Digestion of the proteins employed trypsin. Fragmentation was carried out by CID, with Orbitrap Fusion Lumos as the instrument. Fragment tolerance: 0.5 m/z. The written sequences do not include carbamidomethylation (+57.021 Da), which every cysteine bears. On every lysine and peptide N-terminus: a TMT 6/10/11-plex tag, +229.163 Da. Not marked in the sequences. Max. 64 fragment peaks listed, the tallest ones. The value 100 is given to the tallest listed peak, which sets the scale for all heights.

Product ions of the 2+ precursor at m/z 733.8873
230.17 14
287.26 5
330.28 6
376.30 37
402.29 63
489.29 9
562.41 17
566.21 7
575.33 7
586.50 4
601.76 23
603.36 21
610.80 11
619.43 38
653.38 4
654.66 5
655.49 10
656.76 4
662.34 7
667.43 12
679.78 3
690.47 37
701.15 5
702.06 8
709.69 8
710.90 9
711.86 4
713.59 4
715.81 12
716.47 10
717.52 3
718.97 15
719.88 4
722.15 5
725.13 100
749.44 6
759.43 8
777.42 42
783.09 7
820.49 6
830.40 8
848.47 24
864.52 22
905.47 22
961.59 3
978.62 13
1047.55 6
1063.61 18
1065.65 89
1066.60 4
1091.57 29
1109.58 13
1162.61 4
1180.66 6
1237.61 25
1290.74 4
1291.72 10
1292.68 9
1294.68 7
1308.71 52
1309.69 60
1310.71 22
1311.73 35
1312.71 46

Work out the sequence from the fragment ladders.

In neutral form, the 2+ precursor at m/z 733.8873 has a mass of 1465.760 Da.

From a start of water plus a proton (19.018), the y ions read from the C-terminal end:
y1 376.30: +357.28 = K(+229.16)
y2 562.41: +186.11 = W
y3 619.43: +57.02 = G
y4 690.47: +71.04 = A
y6 864.52: +174.05 = maybe S + S
y7 978.62: +114.10 = N
y8 1065.65: +87.03 = S
y9 1180.66: +115.01 = D
Mass difference, last y ion to MH+: 286.11 = G with the terminal +229.16

Series: b; read from: N-terminus; start: a proton (1.007):
b1 287.26: +286.25 = G with the terminal +229.16
b2 402.29: +115.03 = D
b3 489.29: +87.00 = S
b4 603.36: +114.07 = N
b(n) 848.47: +245.11 = a gap that could be M + N
b(n) 905.47: +57.00 = G
b(n) 1091.57: +186.10 = W
From the last b ion to the whole peptide (MH+, less water): 357.19 = K(+229.16)

Combined: GDSN[174.05 Da]AGWK. These steps give only the mass of each gap.

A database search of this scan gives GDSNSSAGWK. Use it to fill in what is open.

Gap 174.05 -> SS (174.064)
Total: 1465.757 Da calculated, 1465.760 Da from the precursor.

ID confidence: 99%
Ion assignments: 376.30 [y1 +K] | 562.41 [y2 +W] | 619.43 [y3 +G] | 690.47 [y4 +A] | 864.52 [y6 +SS] | 978.62 [y7 +N] | 1065.65 [y8 +S] | 1180.66 [y9 +D] | 287.26 [b1 +G] | 402.29 [b2 +D] | 489.29 [b3 +S] | 603.36 [b4 +N] | 848.47 [b7 +SSA] | 905.47 [b8 +G] | 1091.57 [b9 +W] | 961.59 [y7-NH3] | 1047.55 [y8-H2O] | 1162.61 [y9-H2O] | 830.40 [b7-H2O] | 575.33 [a4] | 662.34 [a5] | 749.44 [a6] | 820.49 [a7] | 777.42 [y5 or b6] | 725.13 [precursor-H2O(2+)] | 1066.60 [y8+i]